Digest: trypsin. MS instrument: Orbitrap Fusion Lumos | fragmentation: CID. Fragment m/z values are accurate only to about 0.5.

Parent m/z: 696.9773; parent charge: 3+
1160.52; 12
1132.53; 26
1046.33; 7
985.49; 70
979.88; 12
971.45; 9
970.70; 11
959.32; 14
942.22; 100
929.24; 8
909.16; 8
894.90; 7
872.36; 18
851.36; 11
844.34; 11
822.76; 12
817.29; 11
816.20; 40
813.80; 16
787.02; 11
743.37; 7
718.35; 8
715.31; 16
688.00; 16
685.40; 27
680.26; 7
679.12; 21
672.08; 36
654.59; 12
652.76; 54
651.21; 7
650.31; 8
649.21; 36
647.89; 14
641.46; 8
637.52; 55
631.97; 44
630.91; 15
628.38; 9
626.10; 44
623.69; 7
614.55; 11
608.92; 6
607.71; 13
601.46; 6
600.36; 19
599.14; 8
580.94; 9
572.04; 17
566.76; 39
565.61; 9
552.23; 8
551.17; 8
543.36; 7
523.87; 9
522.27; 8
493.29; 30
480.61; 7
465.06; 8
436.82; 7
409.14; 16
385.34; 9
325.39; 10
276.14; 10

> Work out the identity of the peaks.
552.23 y4, 649.21 y5, 816.20 y6, 929.24 y7, 465.06 y7++, 522.27 y8++, 565.61 y9++, 623.69 y10++, 688.00 y11++, 894.90 y14++, 600.36 b3, 715.31 b4, 844.34 b5, 959.32 b6, 1046.33 b7, 523.87 b7++, 1160.52 b8, 580.94 b8++, 637.52 b9++, 551.17 y5-H3PO4, 276.14 y5-H3PO4++, 718.35 y6-H3PO4, 628.38 b9-H2O++, 672.08 b10-H3PO4++, 601.46 b3 M+1, 650.31 y5 M+1, 817.29 y6 M+1

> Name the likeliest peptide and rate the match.
[TMT6plex]-AWLDEDSNLS[Phospho]PS[Phospho]PLR
Confidence in the match: 99%
Also possible: nothing close

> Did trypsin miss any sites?
Count: 0.

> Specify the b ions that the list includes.
b3, b4, b5, b6, b7, b8 and b9.